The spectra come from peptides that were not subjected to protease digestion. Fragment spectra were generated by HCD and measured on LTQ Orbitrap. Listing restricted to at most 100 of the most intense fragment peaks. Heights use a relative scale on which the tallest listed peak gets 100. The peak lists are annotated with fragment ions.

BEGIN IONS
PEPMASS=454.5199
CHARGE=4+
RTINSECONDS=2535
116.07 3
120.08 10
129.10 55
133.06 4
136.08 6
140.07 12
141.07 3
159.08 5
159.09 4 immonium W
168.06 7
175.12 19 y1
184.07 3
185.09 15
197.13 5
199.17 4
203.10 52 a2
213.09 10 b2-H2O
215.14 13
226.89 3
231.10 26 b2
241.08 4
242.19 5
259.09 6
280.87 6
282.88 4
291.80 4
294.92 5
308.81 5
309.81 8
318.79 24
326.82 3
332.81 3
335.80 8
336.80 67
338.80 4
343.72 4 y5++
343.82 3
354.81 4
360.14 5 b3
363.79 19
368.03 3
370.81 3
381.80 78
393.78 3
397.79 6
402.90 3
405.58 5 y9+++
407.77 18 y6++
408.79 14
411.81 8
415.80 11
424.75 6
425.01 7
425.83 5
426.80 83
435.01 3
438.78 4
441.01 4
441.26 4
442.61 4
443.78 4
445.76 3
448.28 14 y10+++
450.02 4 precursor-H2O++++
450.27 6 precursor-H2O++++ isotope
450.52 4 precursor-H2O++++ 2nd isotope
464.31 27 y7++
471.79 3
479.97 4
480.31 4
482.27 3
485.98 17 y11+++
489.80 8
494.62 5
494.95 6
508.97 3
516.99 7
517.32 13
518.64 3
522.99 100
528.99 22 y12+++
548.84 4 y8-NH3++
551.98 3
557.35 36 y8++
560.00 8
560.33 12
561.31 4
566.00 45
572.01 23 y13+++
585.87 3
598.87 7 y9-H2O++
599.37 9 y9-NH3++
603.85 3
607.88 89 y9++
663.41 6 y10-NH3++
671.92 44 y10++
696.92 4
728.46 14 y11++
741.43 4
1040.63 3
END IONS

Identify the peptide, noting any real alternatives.
1) TEELKTWIKRVQKR - 0.99